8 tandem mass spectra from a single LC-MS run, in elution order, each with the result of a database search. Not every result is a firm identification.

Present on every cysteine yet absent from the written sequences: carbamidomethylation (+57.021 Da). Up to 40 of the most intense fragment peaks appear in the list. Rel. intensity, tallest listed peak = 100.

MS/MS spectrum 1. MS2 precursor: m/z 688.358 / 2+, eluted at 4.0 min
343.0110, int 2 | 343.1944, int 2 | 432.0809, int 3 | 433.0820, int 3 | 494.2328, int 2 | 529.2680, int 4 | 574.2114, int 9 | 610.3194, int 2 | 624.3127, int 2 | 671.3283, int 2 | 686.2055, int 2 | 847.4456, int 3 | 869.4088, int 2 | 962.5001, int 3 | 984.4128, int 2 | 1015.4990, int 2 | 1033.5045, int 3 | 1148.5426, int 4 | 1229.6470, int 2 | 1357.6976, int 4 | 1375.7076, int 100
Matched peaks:
847.4456	y8
1033.5045	y10 +AD
1148.5426	y11 +D
624.3127	y12++ +V
343.1944	b3 +KVD
529.2680	b5 +AD
1015.4990	y10-H2O
1375.7076	precursor
Assignment: KVDADGAEDKTVK
Reliability: 0.90
Mods: none

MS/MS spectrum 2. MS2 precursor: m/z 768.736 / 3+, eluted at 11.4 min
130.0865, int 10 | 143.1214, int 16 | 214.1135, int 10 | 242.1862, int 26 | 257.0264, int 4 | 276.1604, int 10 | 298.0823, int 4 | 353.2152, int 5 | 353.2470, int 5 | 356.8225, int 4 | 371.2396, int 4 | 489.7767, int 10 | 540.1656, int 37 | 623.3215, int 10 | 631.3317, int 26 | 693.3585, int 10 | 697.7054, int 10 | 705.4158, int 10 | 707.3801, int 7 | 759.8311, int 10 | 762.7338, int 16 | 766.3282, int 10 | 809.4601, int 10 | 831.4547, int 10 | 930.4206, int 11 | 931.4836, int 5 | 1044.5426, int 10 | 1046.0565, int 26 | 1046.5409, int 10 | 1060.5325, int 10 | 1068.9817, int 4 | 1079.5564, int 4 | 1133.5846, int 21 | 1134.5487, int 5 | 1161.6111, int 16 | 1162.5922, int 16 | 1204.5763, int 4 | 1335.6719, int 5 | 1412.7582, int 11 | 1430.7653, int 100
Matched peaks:
276.1604	y2 +EK
705.4158	y6
353.2152	y6++
1133.5846	y10
631.3317	y11++ +K
831.4547	y15++
1046.0565	y19++
697.7054	y19+++
1079.5564	b20++
130.0865	y1-NH3
371.2396	y3-H2O
707.3801	y13-H2O++
762.7338	precursor-H2O+++
Assignment: NVSDKVTEAVKPDSEKSTLEK
Reliability: 0.90
Mods: none

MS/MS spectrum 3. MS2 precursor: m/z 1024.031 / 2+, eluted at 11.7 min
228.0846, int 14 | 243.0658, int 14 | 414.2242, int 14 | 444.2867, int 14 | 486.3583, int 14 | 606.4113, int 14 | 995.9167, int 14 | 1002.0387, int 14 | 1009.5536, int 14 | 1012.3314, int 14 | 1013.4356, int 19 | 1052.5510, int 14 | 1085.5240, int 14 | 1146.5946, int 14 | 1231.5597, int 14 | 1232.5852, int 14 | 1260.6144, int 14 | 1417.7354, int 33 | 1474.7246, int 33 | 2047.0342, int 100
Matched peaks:
1417.7354	y13
1474.7246	y14 +G
1232.5852	b13
Assignment: ASSLLTGPSTDDSPVTDKKK
Reliability: 0.60

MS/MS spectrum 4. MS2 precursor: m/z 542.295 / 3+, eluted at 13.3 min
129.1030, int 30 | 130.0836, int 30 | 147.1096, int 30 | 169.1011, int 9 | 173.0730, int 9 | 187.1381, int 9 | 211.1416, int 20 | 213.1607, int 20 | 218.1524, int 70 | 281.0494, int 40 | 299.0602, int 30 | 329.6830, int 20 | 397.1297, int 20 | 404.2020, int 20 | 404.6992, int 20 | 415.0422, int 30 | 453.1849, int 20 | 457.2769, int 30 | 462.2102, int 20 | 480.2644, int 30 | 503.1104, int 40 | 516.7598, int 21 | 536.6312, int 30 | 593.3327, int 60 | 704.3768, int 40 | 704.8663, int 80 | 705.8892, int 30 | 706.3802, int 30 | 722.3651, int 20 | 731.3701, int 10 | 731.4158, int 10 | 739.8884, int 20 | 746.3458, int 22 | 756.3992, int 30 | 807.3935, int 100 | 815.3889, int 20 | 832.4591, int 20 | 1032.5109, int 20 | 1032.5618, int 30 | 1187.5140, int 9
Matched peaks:
218.1524	y2 +AK
807.3935	y7
404.2020	y7++
1032.5618	y9 +PK
705.8892	y12++ +QHI
756.3992	y13++ +T
480.2644	b4
593.3327	b5 +I
704.3768	b12++
739.8884	b13++ +A
129.1030	y1-H2O
731.3701	b13-NH3++
536.6312	precursor-NH3+++
Assignment: LTQHIPKPTFEDAK
Reliability: 0.90
Mods: none

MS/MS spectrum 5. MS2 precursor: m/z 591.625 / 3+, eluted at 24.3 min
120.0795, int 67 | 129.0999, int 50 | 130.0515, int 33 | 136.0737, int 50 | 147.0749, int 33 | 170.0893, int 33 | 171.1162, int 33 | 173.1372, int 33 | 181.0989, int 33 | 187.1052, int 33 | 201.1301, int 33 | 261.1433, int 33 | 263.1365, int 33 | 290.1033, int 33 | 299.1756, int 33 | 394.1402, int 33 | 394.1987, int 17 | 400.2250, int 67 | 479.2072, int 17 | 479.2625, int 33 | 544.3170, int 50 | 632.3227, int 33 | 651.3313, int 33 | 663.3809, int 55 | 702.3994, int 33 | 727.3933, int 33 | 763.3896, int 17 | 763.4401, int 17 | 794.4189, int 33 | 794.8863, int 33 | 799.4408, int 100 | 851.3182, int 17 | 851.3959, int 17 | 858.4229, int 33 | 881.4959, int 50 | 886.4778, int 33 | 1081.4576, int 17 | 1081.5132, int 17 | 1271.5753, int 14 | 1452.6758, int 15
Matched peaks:
544.3170	y4
702.3994	y6 +SA
799.4408	y7 +P
400.2250	y7++
886.4778	y8 +S
858.4229	y15++
171.1162	b2 +GI
1452.6758	b14-H2O
120.0795	immonium F
136.0737	immonium Y
Assignment: GIFGYGYESPSAIQQR
Reliability: 0.90
Mods: none

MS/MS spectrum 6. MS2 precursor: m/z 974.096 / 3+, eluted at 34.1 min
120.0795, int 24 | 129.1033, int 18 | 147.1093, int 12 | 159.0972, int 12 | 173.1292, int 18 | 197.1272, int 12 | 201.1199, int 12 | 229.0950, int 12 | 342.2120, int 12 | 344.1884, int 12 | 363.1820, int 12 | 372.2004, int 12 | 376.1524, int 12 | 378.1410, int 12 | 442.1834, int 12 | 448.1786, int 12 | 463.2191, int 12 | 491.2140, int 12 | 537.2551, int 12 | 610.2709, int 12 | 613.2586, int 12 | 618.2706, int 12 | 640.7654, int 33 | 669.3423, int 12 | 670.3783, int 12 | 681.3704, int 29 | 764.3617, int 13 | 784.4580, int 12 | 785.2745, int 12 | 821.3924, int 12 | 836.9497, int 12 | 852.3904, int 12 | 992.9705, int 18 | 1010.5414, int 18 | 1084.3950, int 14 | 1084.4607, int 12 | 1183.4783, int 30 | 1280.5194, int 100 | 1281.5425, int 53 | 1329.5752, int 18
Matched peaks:
785.2745	y6
1084.3950	y9 +GQN
1183.4783	y10 +V
1280.5194	y11 +P
640.7654	y11++
120.0795	immonium F
Assignment: AQPYDAYELVDFDIPVGQNGDCYDR
Reliability: 0.60

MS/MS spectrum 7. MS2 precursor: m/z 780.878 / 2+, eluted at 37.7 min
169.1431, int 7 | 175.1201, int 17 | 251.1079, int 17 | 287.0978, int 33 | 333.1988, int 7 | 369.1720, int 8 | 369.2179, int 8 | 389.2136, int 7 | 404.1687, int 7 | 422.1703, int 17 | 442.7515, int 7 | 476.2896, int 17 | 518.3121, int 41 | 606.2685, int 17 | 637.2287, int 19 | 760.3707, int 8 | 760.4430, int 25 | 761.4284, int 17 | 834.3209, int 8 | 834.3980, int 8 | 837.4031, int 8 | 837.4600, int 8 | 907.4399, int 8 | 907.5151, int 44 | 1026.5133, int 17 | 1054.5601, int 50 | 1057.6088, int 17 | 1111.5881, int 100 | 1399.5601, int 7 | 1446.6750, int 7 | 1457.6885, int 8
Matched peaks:
175.1201	y1 +R
518.3121	y4 +PFV
760.4430	y6 +EL
907.5151	y7 +F
1054.5601	y8 +F
1111.5881	y9 +G
287.0978	b3 +NGD
637.2287	b6-NH3
Assignment: NGDYGFFELPFVR
Reliability: 0.99
Mods: none

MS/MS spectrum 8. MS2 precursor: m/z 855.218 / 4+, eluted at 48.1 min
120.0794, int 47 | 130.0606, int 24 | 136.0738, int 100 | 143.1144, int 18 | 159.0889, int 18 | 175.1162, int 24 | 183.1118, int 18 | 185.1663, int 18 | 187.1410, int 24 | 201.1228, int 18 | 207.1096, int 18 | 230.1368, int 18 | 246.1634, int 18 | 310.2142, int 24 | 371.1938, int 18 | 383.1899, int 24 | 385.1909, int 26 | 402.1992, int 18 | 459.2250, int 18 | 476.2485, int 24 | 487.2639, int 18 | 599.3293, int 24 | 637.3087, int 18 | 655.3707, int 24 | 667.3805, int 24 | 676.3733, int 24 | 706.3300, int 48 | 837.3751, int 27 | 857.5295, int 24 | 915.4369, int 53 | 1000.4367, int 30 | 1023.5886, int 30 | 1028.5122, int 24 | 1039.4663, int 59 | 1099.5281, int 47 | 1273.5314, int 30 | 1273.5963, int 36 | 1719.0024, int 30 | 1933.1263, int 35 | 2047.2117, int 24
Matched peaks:
857.5295	y8
1719.0024	y15
1933.1263	y17 +TL
1039.4663	b9
1273.5963	b11 +YA
120.0794	immonium F
136.0738	immonium Y
159.0889	immonium W
Assignment: VGAEKYEDFYAVLTLLSYWLKAPLAKPGFK
Reliability: 0.60

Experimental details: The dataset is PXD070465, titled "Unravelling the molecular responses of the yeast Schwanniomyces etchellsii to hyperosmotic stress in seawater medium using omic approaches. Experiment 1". Sample details: organism: Schwanniomyces etchellsii; strain: CECT 11406; material: yeast cells. Proteins were subjected to digestion with trypsin. The mass spectrometer used for acquisition was TripleTOF 6600+.